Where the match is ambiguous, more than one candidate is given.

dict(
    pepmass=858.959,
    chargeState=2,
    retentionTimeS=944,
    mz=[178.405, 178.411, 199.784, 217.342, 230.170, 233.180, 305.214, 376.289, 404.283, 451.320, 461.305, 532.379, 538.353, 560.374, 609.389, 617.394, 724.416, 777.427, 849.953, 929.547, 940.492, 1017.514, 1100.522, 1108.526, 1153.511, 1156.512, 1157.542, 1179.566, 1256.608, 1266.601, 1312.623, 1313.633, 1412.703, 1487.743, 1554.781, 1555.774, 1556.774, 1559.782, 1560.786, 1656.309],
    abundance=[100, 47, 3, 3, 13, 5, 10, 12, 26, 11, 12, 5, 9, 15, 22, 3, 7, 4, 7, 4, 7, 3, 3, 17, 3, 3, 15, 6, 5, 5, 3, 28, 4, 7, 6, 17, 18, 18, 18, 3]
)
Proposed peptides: {"[TMTpro]-VGVGC[Carbamidomethyl]SEDASK[TMTpro]": "secure"}
Molecular formula: C59[13C]14H123N15[15N]4O25S; Protein: Exonuclease 3'-5' domain-containing protein 2 (EXD2, Q9NVH0); Residues: 164-174; Observed mass: 1715.903 Da; Order taken from the database: S6-E7
Fragment ions: 305.214 -> intact tag | 376.289 -> a1 | 404.283 -> b1 | 451.320 -> y1 | 461.305 -> b2 | 532.379 -> a3 | 538.353 -> y2 | 560.374 -> b3 | 609.389 -> y3 | 617.394 -> b4 | 724.416 -> y4 | 777.427 -> b5 | 849.953 -> prec-H2O²⁺ | 940.492 -> y6 | 1100.522 -> y7 | 1108.526 -> b8 | 1157.542 -> y8 | 1179.566 -> b9 | 1256.608 -> y9 | 1266.601 -> b10 | 1313.633 -> y10

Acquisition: Source organism: Homo sapiens. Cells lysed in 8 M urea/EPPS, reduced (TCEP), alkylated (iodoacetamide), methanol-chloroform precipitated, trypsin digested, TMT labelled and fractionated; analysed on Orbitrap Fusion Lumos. Cleaved with trypsin. The instrument was Orbitrap Fusion Lumos, and the fragmentation method was HCD.